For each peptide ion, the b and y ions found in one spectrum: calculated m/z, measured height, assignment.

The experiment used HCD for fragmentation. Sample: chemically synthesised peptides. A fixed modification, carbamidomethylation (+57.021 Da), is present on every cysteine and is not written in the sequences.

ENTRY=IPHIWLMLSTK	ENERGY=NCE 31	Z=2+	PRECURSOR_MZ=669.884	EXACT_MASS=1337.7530
#Mass	Height	Annotation
147.113	239	y1
211.144	113	b2
248.160	117	y2
335.193	190	y3
348.203	325	b3
448.277	106	y4
461.287	69	b4
564.815	999	y9(2+)
579.317	138	y5
613.342	850	y10(2+)
647.366	66	b5
760.450	26	b6
878.480	802	y7
891.491	128	b7
991.565	450	y8
1004.575	25	b8
1128.623	240	y9

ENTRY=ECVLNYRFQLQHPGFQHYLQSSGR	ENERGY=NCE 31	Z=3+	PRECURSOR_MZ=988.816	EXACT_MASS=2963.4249
#Mass	Height	Annotation
136.073	100	imm(Y)
175.119	173	y1
290.081	266	b2
319.172	58	y3
389.149	139	b3
406.204	122	y4
474.238	59	y8(2+)
534.263	123	y5
611.802	46	y10(2+)
640.313	107	y11(2+)
647.347	205	y6
662.329	47	b10(2+)
688.839	999	y12(2+)
757.368	107	y13(2+)
794.888	140	b12(2+)
810.410	342	y7
843.414	80	b13(2+)
935.440	59	b7
947.469	439	y8
1009.489	59	b16(2+)
1015.503	45	y17(2+)
1075.528	113	y9
1210.567	58	b9
1222.596	107	y10
1279.618	164	y11
1288.649	70	y21(2+)
1323.637	85	b21(2+)
1323.651	85	b10
1376.671	639	y12
1451.710	305	b11
1513.729	59	y13
1588.769	271	b12

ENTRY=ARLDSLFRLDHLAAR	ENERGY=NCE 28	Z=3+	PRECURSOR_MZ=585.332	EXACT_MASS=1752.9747
#Mass	Height	Annotation
175.119	139	y1
228.146	31	b2
246.156	6	y2
284.172	11	y5(2+)
317.193	18	y3
341.230	7	b3
398.227	10	y7(2+)
430.277	23	y4
456.257	181	b4
476.278	13	y8(2+)
480.275	85	b8(2+)
536.817	19	b9(2+)
543.289	12	b5
549.812	20	y9(2+)
567.336	495	y5
594.330	999	b10(2+)
606.354	13	y10(2+)
649.870	347	y11(2+)
656.373	23	b6
662.860	59	b11(2+)
682.363	27	y6
707.383	50	y12(2+)
719.402	20	b12(2+)
754.920	69	b13(2+)
763.926	154	y13(2+)
790.439	117	b14(2+)
795.447	31	y7
803.441	14	b7

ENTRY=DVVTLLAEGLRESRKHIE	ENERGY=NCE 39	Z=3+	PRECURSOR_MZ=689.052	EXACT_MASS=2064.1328
#Mass	Height	Annotation
148.060	344	y1
215.103	775	b2
261.145	71	y2
314.171	107	b3
398.203	126	y3
415.219	81	b4
526.298	41	y4
612.844	223	y10(2+)
677.365	64	y11(2+)
682.399	47	y5
712.884	354	y12(2+)
769.426	649	y13(2+)
769.432	649	y6
770.428	122	b14(2+)
825.968	535	y14(2+)
876.492	999	y15(2+)
898.474	54	y7
898.488	54	b9
926.026	597	y16(2+)

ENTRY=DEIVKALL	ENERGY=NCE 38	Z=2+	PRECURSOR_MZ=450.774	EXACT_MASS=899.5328
#Mass	Height	Annotation
132.102	380	y1
245.077	999	b2
245.186	171	y2
316.223	37	y3
358.161	265	b3
444.318	517	y4
457.229	96	b4
543.386	338	y5
585.324	18	b5
656.361	140	b6
656.471	53	y6

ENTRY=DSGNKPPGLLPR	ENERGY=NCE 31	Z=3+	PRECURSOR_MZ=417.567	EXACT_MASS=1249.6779
#Mass	Height	Annotation
136.589	16	y2(2+)
175.119	147	y1
193.132	16	y3(2+)
203.066	179	b2
249.674	3	y4(2+)
260.088	3	b3
272.172	483	y2
278.184	5	y5(2+)
326.711	206	y6(2+)
374.131	31	b4
375.237	692	y7(2+)
385.256	265	y3
439.285	80	y8(2+)
496.306	21	y9(2+)
498.340	140	y4
502.226	22	b5
524.817	77	y10(2+)
555.361	355	y5
568.333	24	y11(2+)
599.278	44	b6
652.414	591	y6
749.467	999	y7
753.353	40	b8
866.437	18	b9
877.562	14	y8

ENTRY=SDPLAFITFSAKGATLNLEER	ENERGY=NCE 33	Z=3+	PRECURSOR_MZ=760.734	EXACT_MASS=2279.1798
#Mass	Height	Annotation
175.119	604	y1
203.066	185	b2
300.119	243	b3
304.162	234	y2
484.240	310	b5
565.812	194	y10(2+)
660.331	210	y5
718.381	307	y13(2+)
768.904	712	y14(2+)
773.415	233	y6
825.446	338	y15(2+)
874.463	336	y7
898.981	539	y16(2+)
934.499	887	y17(2+)
945.500	198	y8
991.041	321	y18(2+)
1002.521	999	y9
1039.568	144	y19(2+)
1130.616	480	y10
1201.654	207	y11
1288.686	323	y12
1536.802	194	y14

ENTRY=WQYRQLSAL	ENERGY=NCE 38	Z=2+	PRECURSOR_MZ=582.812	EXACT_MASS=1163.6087
#Mass	Height	Annotation
132.102	999	y1
203.139	176	y2
315.145	137	b2
634.310	94	b4
762.368	190	b5
850.478	445	y7
875.452	74	b6
962.484	159	b7
978.537	330	y8
1033.521	138	b8

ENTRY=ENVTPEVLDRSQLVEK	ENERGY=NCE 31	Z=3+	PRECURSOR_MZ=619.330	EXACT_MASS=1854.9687
#Mass	Height	Annotation
147.113	84	y1
244.093	107	b2
276.155	102	y2
343.161	27	b3
375.224	36	y3
488.308	37	y4
544.309	30	y9(2+)
593.843	74	y10(2+)
616.366	18	y5
658.364	53	y11(2+)
706.891	999	y12(2+)
757.415	323	y13(2+)
806.949	106	y14(2+)
859.500	43	y7
974.527	24	y8
1087.611	33	y9
1186.679	20	y10

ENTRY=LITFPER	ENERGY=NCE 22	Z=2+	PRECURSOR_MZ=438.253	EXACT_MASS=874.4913
#Mass	Height	Annotation
175.119	13	y1
227.175	242	b2
274.645	2	y4(2+)
325.169	19	y5(2+)
328.223	45	b3
381.711	16	y6(2+)
401.214	119	y3
475.292	2	b4
548.283	104	y4
649.330	999	y5
762.414	44	y6

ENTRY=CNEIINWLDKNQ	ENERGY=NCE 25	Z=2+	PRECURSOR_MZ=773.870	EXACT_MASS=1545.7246
#Mass	Height	Annotation
147.076	356	y1
261.119	228	y2
275.081	394	b2
404.123	873	b3
504.241	430	y4
517.208	831	b4
617.325	437	y5
630.292	187	b5
700.835	167	b11(2+)
744.334	170	b6
803.405	359	y6
917.448	999	y7
930.414	221	b7
1030.532	792	y8
1143.616	230	y9
1272.658	214	y10
1400.663	177	b11

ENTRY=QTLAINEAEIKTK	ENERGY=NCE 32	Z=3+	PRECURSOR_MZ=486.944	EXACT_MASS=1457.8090
#Mass	Height	Annotation
147.113	999	y1
230.114	226	b2
248.160	341	y2
343.198	127	b3
345.213	155	y6(2+)
376.255	350	y3
414.235	202	b4
466.756	345	y8(2+)
489.340	379	y4
523.298	361	y9(2+)
558.817	371	y10(2+)
615.359	322	y11(2+)
618.382	478	y5
689.419	513	y6
818.462	228	y7
932.505	315	y8

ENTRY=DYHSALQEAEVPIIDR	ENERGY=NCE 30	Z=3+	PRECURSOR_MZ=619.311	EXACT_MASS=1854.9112
#Mass	Height	Annotation
175.119	168	y1
290.146	18	y2
307.187	249	y5(2+)
356.721	13	y6(2+)
403.230	93	y3
408.188	17	b7(2+)
416.156	24	b3
456.761	38	y8(2+)
472.709	158	b8(2+)
503.188	27	b4
508.228	22	b9(2+)
516.314	68	y4
574.226	77	b5
613.367	999	y5
687.310	129	b6
712.435	109	y6
815.368	90	b7
841.478	113	y7
912.515	81	y8
944.411	112	b8
1015.448	93	b9
1144.491	157	b10
1243.559	25	b11

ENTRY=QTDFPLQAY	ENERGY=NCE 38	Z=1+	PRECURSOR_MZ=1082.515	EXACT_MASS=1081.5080
#Mass	Height	Annotation
182.081	895	y1
230.114	579	b2
253.118	107	y2
345.140	999	b3
381.177	217	y3
492.209	224	b4
494.261	42	y4
589.262	102	b5
591.314	207	y5
702.346	31	b6
738.382	31	y6